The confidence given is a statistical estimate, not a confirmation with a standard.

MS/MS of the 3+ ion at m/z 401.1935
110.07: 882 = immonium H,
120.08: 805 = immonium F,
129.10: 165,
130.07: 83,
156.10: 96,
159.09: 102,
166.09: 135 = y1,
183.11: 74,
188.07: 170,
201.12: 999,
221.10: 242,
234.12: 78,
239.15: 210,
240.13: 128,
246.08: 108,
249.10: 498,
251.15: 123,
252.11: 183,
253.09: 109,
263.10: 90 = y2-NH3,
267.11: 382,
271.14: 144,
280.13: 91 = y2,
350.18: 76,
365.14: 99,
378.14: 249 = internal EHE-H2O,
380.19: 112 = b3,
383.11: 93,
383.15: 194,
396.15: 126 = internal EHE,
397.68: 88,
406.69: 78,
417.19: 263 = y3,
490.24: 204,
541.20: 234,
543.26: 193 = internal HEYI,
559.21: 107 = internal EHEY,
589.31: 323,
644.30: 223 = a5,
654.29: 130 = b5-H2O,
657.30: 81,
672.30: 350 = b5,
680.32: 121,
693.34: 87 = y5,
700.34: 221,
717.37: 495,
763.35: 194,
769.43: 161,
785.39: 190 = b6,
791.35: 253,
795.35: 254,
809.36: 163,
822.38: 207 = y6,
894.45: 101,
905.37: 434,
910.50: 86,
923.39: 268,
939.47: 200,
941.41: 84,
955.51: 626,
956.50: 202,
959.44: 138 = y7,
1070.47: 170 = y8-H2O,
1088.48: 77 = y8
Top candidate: LEHEYIHNF, high, 99%
Modified residues: none
Molecular formula: C56H76N14O16
Calculated mass: 1200.5564 Da
Intensity explained: 33%
Cleavages seen: 8 of 8
Order not shown by the fragments: none

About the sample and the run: This sample is of Homo sapiens origin. Sample conditions: material: primary tumor tissue (large intestine); clinical group: colorectal adenocarcinoma; extract: HLA class I peptides (W6/32 immunoprecipitation). The peptides were analyzed without enzymatic digestion. Run on Orbitrap Ascend.